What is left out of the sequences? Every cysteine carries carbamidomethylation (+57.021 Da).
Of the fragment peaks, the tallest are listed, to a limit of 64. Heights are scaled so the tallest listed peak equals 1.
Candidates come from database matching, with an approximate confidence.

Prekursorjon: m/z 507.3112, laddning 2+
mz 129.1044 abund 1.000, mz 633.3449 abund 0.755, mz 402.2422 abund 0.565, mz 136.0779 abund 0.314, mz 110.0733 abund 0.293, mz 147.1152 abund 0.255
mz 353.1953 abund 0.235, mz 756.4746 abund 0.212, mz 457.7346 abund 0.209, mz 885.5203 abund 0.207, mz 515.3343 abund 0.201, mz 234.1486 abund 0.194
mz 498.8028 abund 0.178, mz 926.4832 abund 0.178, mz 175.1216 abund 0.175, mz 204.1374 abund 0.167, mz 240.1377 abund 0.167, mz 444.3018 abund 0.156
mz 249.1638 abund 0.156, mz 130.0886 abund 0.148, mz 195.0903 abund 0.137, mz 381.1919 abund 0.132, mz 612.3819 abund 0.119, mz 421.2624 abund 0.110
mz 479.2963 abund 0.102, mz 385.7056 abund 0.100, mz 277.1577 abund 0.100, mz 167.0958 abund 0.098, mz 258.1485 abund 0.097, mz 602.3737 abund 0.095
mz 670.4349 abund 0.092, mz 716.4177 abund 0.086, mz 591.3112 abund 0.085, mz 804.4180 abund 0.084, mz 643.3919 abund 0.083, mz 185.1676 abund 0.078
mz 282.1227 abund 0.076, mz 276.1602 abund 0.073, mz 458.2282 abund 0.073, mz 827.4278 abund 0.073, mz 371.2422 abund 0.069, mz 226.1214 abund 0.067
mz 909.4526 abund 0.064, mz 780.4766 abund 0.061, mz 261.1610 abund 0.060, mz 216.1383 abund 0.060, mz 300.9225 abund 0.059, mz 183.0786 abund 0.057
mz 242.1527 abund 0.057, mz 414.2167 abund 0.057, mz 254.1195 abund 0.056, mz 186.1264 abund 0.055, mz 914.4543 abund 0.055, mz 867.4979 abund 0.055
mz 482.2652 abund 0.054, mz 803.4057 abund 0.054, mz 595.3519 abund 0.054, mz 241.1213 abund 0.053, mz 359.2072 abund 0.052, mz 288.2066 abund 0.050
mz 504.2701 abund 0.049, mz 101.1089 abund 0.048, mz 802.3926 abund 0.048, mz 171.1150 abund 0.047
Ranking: {"KEIQIPASK": "99%"}
Modified residues: none; Molecular formula: C45H80N12O14; Precursor mass error: +15.9 ppm; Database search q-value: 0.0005; Protein match: HU family DNA-binding protein (hbs, A0A1D2JWY2); Observed mass: 1012.608 Da; Termini: one end was not made by the enzyme; Order not shown by the fragments: Q4-I5, P6-A7
Matched peaks: 147.1152 (y1), 234.1486 (y2), 402.2422 (y4), 643.3919 (y6), 756.4746 (y7), 885.5203 (y8), 258.1485 (b2), 612.3819 (b5), 780.4766 (b7), 129.1044 (y1-18), 130.0886 (y1-17), 216.1383 (y2-18), 249.1638 (y5-18^2), 240.1377 (b2-18), 241.1213 (b2-17), 482.2652 (b4-17), 595.3519 (b5-17), 101.1089 (a1), 498.8028 (precursor-17^2)

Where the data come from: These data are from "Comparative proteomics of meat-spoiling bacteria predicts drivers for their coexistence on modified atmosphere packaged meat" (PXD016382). Sample conditions: material: bacterial cells; medium: meat simulation medium; time: exponential growth phase. Digestion protease: trypsin. Acquisition: HCD on Q Exactive HF-X.